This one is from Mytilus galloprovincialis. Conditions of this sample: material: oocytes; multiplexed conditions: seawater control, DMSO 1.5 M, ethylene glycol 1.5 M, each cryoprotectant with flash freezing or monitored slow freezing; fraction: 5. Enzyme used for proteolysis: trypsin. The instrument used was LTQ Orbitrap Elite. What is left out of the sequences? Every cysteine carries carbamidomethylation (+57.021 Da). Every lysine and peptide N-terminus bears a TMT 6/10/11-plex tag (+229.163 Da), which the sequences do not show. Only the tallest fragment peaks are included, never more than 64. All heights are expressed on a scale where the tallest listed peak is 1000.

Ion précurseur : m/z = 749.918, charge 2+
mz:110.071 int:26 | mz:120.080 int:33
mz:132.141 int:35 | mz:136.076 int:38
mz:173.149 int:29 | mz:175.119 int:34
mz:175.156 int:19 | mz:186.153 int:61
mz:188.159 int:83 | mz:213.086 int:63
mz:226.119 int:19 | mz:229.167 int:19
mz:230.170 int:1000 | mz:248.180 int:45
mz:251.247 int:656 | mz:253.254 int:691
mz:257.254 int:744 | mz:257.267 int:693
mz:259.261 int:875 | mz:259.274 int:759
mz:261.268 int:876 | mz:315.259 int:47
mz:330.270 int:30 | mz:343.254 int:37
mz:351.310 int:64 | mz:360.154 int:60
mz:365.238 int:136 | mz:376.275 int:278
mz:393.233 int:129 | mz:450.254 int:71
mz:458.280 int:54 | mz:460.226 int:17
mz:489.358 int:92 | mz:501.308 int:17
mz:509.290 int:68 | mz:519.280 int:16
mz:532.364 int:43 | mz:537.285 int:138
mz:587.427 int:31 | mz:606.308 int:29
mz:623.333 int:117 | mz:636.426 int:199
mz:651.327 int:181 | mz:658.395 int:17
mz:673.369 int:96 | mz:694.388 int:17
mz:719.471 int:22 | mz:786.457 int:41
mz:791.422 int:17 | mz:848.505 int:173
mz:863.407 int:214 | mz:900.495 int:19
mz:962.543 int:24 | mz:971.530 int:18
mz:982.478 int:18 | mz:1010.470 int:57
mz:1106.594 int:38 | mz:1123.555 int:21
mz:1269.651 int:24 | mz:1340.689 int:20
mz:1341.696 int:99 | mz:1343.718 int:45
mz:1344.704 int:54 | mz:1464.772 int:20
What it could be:
* YGSNPDFLK (high)
Elemental formula: C64[13C]8H109N13[15N]2O19
Calculated monoisotopic mass: 1497.8233 Da
Bond coverage: 7 of 8
Residues the ladder does not order: P5-D6
Peak labels:
376.275	y1
489.358	y2
636.426	y3
848.505	y5
962.543	y6
1106.594	y8
393.233	b1
450.254	b2
537.285	b3
651.327	b4
863.407	b6
1010.470	b7
1123.555	b8
519.280	b3-18
365.238	a1
509.290	a3
623.333	a4
982.478	a7
120.080	imm(F)
136.076	imm(Y)
230.170	cleaved tag